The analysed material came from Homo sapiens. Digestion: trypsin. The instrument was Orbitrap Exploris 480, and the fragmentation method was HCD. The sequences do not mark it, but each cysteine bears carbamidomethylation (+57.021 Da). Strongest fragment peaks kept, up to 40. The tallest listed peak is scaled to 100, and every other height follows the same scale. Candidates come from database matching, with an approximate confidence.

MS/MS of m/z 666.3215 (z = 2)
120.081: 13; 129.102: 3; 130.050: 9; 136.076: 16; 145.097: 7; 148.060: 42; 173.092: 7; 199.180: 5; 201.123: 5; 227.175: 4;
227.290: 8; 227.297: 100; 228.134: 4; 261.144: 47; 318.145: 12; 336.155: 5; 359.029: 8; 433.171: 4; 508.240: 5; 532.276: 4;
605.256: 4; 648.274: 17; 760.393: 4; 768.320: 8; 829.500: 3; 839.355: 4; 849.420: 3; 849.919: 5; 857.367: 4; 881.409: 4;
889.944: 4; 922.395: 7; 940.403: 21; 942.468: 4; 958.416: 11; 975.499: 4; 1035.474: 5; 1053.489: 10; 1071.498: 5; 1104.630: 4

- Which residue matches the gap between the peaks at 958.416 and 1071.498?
  A gap of 113.082 fits leucine or isoleucine (L/I), residue mass 113.084.

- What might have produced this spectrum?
  1. ATYATSDFTLLE | confident

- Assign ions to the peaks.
  148.060,y1
261.144,y2
173.092,b2
336.155,b3
508.240,b5
857.367,b8
958.416,b9
1071.498,b10
130.050,y1-H2O
318.145,b3-H2O
839.355,b8-H2O
940.403,b9-H2O
1053.489,b10-H2O
145.097,a2
199.180,int LL-CO
227.175,int LL
120.081,immonium F
136.076,immonium Y

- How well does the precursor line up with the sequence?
  By calculation the m/z is 666.3219, which means an error of -0.6 ppm.

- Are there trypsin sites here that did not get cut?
  No missed cleavages.